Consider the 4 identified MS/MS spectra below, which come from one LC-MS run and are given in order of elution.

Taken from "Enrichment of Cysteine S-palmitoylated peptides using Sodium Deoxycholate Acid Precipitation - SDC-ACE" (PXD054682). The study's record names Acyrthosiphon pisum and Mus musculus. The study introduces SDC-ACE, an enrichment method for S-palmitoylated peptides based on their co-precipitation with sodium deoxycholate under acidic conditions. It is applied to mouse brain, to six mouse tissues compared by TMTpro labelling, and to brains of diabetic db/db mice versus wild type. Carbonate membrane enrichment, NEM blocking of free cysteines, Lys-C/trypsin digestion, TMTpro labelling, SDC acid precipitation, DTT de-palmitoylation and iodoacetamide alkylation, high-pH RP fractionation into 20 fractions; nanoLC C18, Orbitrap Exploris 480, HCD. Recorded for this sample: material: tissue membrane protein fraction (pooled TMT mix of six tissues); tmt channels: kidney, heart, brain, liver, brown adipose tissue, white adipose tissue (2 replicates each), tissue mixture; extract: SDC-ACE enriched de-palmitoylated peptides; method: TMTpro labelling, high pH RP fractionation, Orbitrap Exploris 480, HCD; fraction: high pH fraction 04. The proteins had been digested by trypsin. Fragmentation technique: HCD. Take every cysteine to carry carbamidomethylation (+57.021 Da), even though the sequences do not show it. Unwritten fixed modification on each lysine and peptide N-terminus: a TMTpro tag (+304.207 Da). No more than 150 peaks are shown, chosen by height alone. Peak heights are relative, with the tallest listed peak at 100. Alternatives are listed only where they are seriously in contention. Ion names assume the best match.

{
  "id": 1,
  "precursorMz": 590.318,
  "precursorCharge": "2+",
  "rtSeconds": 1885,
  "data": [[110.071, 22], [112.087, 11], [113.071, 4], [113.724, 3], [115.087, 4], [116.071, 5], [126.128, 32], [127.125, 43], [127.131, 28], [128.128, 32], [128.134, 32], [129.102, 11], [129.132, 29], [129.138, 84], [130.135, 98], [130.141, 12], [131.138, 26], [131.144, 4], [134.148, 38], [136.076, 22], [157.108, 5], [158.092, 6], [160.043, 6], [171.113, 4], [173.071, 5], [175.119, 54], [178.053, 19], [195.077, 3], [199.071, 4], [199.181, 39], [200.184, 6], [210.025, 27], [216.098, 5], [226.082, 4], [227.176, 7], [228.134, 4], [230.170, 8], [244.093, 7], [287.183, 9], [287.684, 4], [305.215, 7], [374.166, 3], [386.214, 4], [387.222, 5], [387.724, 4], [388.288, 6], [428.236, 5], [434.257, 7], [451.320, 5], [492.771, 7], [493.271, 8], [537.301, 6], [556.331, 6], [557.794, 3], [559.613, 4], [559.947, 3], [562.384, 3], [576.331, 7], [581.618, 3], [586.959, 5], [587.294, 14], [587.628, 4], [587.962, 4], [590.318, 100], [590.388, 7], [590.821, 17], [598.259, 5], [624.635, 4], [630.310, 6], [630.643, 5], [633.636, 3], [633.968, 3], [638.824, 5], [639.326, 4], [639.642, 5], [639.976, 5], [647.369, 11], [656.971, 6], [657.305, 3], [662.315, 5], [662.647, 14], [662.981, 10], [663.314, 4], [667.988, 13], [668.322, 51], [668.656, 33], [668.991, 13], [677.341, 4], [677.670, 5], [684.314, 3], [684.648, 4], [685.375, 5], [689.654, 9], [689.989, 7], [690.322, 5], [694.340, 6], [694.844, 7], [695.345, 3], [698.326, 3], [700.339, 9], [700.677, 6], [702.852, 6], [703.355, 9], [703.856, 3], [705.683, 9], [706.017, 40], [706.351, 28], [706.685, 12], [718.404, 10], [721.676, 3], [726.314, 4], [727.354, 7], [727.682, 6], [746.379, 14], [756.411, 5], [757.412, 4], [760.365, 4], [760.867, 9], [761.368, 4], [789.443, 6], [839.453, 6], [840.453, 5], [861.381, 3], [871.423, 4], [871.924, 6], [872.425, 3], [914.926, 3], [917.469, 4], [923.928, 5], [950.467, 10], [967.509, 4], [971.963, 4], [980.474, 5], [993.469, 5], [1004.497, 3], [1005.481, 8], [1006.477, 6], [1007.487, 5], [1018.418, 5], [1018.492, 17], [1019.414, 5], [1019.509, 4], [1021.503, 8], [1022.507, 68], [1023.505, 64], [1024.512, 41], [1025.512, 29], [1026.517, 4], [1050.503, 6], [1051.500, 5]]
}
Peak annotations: y1 at 175.12 | y8 at 746.38 | b1 at 434.26 | b3 at 576.33 | b4 at 647.37 | b5 at 718.40 | b6 at 789.44 | y1-H2O at 157.11 | y1-NH3 at 158.09 | y3-NH3 at 374.17 | prec^2+ at 590.32 | immonium R-NH3 at 112.09 | cleaved tag at 305.22 | reporter at 126.13 | reporter at 127.13 | reporter at 127.13 | reporter at 128.13 | reporter at 128.13 | reporter at 129.13 | reporter at 129.14 | reporter at 130.14 | reporter at 130.14 | reporter at 131.14 | reporter at 131.14 | reporter at 134.15 | prec^2+ iso1 at 590.82
Assignment: EAAAAASER - 90%

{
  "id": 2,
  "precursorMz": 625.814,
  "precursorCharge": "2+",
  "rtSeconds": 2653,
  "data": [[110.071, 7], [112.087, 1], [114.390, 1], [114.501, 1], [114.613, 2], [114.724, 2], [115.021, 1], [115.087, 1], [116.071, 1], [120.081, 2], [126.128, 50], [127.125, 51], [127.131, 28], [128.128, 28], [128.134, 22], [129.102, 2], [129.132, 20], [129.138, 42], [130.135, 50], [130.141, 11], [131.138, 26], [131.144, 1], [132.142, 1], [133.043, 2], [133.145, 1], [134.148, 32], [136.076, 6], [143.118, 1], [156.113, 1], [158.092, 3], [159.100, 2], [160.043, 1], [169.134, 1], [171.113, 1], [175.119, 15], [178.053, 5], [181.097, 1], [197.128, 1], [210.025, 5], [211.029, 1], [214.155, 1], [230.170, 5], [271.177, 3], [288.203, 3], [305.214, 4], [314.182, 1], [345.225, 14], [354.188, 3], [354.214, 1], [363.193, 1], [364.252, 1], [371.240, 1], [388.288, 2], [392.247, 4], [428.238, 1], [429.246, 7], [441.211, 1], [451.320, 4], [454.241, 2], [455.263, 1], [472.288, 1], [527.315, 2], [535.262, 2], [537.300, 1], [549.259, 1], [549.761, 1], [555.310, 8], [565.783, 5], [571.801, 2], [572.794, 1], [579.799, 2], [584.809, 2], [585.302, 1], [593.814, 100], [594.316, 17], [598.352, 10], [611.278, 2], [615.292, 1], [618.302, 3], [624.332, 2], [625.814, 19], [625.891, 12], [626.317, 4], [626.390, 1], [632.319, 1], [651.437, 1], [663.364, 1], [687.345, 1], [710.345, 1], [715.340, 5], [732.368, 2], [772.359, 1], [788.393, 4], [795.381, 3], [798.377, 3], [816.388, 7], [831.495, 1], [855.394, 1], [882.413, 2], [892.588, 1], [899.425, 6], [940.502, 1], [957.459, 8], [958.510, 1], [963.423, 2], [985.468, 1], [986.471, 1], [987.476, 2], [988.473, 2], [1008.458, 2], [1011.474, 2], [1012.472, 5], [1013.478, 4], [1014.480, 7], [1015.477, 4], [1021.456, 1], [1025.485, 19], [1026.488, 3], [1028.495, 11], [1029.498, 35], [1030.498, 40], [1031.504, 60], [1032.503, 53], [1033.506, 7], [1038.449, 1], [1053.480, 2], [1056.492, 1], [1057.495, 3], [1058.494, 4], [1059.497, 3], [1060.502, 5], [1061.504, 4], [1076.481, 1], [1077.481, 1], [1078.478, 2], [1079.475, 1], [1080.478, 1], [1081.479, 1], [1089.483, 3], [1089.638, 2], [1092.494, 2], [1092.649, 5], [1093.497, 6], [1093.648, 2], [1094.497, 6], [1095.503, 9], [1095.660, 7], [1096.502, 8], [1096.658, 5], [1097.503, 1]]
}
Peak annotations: y1 at 175.12 | y2 at 288.20 | b1 at 392.25 | b2 at 555.31 | b3 at 715.34 | b4 at 816.39 | b5 at 963.42 | y1-NH3 at 158.09 | y2-NH3 at 271.18 | y3-CH4SO at 371.24 | y4-CH4SO at 472.29 | y5-CH4SO at 632.32 | y6-CH4SO at 795.38 | b2-H2O at 537.30 | b4-H2O at 798.38 | b5-CH4SO at 899.43 | b6-H2O at 1058.49 | a1 at 364.25 | a2 at 527.32 | a3 at 687.35 | a4 at 788.39 | prec-CH4SO^2+ at 593.81 | prec^2+ at 625.81 | immonium R-NH3 at 112.09 | immonium C(cam) at 133.04 | immonium Y at 136.08 | cleaved tag at 305.21 | reporter at 126.13 | reporter at 127.13 | reporter at 127.13 | reporter at 128.13 | reporter at 128.13 | reporter at 129.13 | reporter at 129.14 | reporter at 130.14 | reporter at 130.14 | reporter at 131.14 | reporter at 131.14 | reporter at 132.14 | reporter at 133.15 | reporter at 134.15 | prec-CH4SO^2+ iso1 at 594.32 | prec^2+ iso1 at 626.32 | b6-H2O iso1 at 1059.50
Assignment: SYCTM(+15.99)IR - 90%

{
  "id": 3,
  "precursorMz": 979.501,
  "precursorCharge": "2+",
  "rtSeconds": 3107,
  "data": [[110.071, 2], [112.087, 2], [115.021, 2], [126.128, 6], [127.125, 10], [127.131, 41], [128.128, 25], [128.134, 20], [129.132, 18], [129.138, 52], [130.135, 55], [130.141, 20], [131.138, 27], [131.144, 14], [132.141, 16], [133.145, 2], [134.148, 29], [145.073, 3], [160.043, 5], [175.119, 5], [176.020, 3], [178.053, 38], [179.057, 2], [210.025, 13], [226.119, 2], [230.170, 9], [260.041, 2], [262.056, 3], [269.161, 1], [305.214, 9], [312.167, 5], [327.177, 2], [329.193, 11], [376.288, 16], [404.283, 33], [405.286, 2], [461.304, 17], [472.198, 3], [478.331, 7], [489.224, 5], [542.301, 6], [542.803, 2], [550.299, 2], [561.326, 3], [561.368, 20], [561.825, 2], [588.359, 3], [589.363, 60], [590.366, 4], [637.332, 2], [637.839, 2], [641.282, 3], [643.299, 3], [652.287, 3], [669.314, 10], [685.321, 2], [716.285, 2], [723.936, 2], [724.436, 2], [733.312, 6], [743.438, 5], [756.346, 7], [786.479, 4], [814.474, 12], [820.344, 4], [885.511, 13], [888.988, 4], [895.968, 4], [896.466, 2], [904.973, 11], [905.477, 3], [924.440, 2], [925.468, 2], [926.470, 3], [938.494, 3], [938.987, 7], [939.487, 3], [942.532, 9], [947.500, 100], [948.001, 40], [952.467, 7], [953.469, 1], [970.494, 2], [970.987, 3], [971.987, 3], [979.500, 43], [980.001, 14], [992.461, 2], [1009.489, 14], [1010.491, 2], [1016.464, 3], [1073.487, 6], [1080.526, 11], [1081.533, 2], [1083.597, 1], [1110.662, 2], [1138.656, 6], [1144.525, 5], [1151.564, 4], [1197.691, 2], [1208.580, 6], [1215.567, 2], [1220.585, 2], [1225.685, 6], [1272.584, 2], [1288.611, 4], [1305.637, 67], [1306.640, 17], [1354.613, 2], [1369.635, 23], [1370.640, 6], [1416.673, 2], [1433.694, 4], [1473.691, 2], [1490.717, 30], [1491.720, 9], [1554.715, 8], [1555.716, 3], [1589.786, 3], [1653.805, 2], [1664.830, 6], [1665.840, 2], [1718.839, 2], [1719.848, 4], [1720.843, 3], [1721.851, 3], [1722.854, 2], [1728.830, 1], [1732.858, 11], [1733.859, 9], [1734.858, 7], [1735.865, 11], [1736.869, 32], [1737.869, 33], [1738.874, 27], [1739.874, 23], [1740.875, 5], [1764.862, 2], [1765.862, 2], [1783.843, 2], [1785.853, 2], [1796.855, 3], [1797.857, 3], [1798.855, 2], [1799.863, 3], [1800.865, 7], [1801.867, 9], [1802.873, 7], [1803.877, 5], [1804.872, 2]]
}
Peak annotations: y1 at 175.12 | y3 at 329.19 | y4 at 489.22 | y6 at 733.31 | y7 at 820.34 | y9 at 1016.46 | y10 at 1073.49 | y11 at 1144.53 | y12 at 1215.57 | y13 at 1272.58 | y14 at 1369.64 | y14^2+ at 685.32 | y16 at 1554.72 | b1 at 404.28 | b2 at 461.30 | b3 at 589.36 | b5 at 743.44 | b6 at 814.47 | b7 at 885.51 | b8 at 942.53 | b10 at 1138.66 | b11 at 1225.69 | y3-NH3 at 312.17 | y4-NH3 at 472.20 | y6-CH4SO at 669.31 | y6-NH3 at 716.29 | y7-CH4SO at 756.35 | y9-CH4SO at 952.47 | y10-CH4SO at 1009.49 | y11-CH4SO at 1080.53 | y12-CH4SO at 1151.56 | y13-CH4SO at 1208.58 | y14-CH4SO at 1305.64 | y15-CH4SO at 1433.69 | y16-CH4SO at 1490.72 | b16-H2O at 1765.86 | a1 at 376.29 | a3 at 561.37 | a6 at 786.48 | a10 at 1110.66 | a11 at 1197.69 | prec-CH4SO^2+ at 947.50 | prec-H2O^2+ at 970.49 | prec-NH3^2+ at 970.99 | prec^2+ at 979.50 | internal-PGA at 226.12 | immonium R-NH3 at 112.09 | cleaved tag at 305.21 | reporter at 126.13 | reporter at 127.13 | reporter at 127.13 | reporter at 128.13 | reporter at 128.13 | reporter at 129.13 | reporter at 129.14 | reporter at 130.14 | reporter at 130.14 | reporter at 131.14 | reporter at 131.14 | reporter at 132.14 | reporter at 133.15 | reporter at 134.15 | b1 iso1 at 405.29 | b3 iso1 at 590.37 | prec-CH4SO^2+ iso1 at 948.00 | y9-CH4SO iso1 at 953.47 | prec^2+ iso1 at 980.00 | y10-CH4SO iso1 at 1010.49 | y11-CH4SO iso1 at 1081.53 | y14-CH4SO iso1 at 1306.64 | y14 iso1 at 1370.64 | y16-CH4SO iso1 at 1491.72 | y16 iso1 at 1555.72
Assignment: VGQPGAAGPVSPM(+15.99)CPGR - 99%

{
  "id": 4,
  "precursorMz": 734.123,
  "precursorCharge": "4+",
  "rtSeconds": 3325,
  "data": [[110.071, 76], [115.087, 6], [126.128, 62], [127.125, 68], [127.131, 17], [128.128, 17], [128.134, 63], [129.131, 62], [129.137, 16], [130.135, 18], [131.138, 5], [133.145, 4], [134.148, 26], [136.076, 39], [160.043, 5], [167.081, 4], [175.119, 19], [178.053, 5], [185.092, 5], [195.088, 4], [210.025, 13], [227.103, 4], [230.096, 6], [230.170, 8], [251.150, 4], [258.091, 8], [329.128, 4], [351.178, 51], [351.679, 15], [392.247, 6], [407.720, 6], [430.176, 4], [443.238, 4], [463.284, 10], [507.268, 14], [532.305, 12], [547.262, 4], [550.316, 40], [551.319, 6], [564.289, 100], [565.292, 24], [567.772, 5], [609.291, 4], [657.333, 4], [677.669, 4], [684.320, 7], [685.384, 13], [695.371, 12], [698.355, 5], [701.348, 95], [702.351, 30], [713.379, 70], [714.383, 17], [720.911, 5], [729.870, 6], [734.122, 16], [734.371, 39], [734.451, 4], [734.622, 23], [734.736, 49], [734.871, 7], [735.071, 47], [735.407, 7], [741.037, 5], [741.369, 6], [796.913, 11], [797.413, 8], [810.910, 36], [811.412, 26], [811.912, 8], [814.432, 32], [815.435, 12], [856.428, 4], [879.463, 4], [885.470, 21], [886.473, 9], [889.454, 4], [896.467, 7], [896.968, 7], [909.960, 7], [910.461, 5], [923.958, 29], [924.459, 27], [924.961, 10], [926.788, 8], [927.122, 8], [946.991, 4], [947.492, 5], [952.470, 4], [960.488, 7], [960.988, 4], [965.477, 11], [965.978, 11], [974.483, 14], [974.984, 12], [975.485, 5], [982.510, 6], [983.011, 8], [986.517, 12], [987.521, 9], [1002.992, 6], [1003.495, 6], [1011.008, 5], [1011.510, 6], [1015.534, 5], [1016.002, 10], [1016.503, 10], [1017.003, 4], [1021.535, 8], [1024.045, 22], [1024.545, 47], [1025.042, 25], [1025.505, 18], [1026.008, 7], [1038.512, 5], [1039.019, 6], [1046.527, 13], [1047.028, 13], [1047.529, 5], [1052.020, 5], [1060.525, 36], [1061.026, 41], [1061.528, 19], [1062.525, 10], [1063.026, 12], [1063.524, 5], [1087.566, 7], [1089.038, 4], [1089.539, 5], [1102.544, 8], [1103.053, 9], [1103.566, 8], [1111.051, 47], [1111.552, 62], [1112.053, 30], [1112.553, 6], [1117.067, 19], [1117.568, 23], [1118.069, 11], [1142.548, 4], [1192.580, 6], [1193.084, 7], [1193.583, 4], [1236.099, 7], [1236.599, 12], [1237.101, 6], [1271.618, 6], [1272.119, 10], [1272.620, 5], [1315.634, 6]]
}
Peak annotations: y1 at 175.12 | y4 at 507.27 | y5 at 564.29 | y6 at 701.35 | y6^2+ at 351.18 | y7 at 814.43 | y7^2+ at 407.72 | y8 at 885.47 | y8^2+ at 443.24 | y9 at 986.52 | y10 at 1087.57 | y12^2+ at 657.33 | y17^2+ at 896.47 | y18^2+ at 946.99 | y19^2+ at 982.51 | y21^2+ at 1111.05 | y21^3+ at 741.04 | y22^2+ at 1192.58 | y23^2+ at 1236.10 | y24^2+ at 1271.62 | b1 at 392.25 | b2 at 463.28 | b3 at 550.32 | b4 at 713.38 | b8 at 1142.55 | b10^2+ at 698.36 | b13^2+ at 810.91 | b15^2+ at 923.96 | b16^2+ at 974.48 | b18^2+ at 1060.53 | b19^2+ at 1117.07 | y5-NH3 at 547.26 | y6-NH3 at 684.32 | y21-NH3^2+ at 1102.54 | b3-H2O at 532.31 | b4-H2O at 695.37 | b16-H2O^2+ at 965.48 | b17-H2O^2+ at 1016.00 | a4 at 685.38 | prec-NH3^4+ at 729.87 | prec^4+ at 734.12 | internal-HG at 195.09 | internal-PE at 227.10 | internal-PC-CO at 230.10 | internal-LH at 251.15 | internal-PC at 258.09 | internal-PCA at 329.13 | internal-PCAT at 430.18 | immonium H at 110.07 | immonium Y at 136.08 | reporter at 126.13 | reporter at 127.13 | reporter at 127.13 | reporter at 128.13 | reporter at 128.13 | reporter at 129.13 | reporter at 129.14 | reporter at 130.14 | reporter at 131.14 | reporter at 133.15 | reporter at 134.15 | y6^2+ iso1 at 351.68 | b3 iso1 at 551.32 | y5 iso1 at 565.29 | y6 iso1 at 702.35 | b4 iso1 at 714.38 | prec^4+ iso1 at 734.37 | prec^4+ iso2 at 734.62 | prec^4+ iso3 at 734.87 | y21^3+ iso1 at 741.37 | b13^2+ iso1 at 811.41 | b13^2+ iso2 at 811.91 | y7 iso1 at 815.44 | y8 iso1 at 886.47 | y17^2+ iso1 at 896.97 | b15^2+ iso1 at 924.46 | b15^2+ iso2 at 924.96 | y18^2+ iso1 at 947.49 | b16-H2O^2+ iso1 at 965.98 | b16^2+ iso1 at 974.98 | b16^2+ iso2 at 975.49 | y19^2+ iso1 at 983.01 | y9 iso1 at 987.52 | b17-H2O^2+ iso1 at 1016.50 | b17-H2O^2+ iso2 at 1017.00 | b18^2+ iso1 at 1061.03 | b18^2+ iso2 at 1061.53 | y21-NH3^2+ iso1 at 1103.05 | y21^2+ iso1 at 1111.55 | y21^2+ iso2 at 1112.05 | y21^2+ iso3 at 1112.55 | b19^2+ iso1 at 1117.57 | b19^2+ iso2 at 1118.07 | y22^2+ iso1 at 1193.08 | y22^2+ iso2 at 1193.58 | y23^2+ iso1 at 1236.60 | y23^2+ iso2 at 1237.10 | y24^2+ iso1 at 1272.12 | y24^2+ iso2 at 1272.62
Assignment: SASYPCATPRPGAPETTALHGGFQR - 99%